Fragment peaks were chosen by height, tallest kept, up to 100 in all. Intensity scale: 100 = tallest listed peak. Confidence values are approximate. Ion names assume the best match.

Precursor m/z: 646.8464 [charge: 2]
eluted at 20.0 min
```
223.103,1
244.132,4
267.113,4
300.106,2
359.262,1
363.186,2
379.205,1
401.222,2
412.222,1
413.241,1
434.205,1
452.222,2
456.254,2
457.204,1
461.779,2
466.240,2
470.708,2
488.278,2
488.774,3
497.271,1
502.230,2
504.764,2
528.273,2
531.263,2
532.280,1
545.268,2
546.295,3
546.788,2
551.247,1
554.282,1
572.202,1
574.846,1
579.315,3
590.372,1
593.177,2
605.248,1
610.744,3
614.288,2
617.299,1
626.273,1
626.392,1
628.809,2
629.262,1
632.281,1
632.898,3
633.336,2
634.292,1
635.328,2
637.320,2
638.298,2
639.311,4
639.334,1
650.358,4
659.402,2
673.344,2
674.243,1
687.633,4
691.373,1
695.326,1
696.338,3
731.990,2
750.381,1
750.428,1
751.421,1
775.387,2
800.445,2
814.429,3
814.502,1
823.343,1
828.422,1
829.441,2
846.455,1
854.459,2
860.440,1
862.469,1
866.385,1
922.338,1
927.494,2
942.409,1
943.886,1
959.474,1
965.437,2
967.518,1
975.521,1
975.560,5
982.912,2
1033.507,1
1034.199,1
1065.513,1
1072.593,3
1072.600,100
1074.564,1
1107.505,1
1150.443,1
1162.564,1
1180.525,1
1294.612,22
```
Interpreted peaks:
* 359.262 = y3 +LVK
* 750.428 = y6 +LYD
* 975.560 = y8 +PQ
* 488.278 = y8++
* 1072.600 = y9 +P
* 639.311 = b6-NH3
Possible peptides:
- GYPPQLYDLVK, probability 80%

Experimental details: In terms of species, the sample is from Akkermansia muciniphila ATCC BAA-835. Sample details: strain: ATCC BAA-835; treatment: monoculture; medium: BHI base medium; material: cell pellet; time: 24 h. Enzyme: trypsin. Data were collected on timsTOF Pro.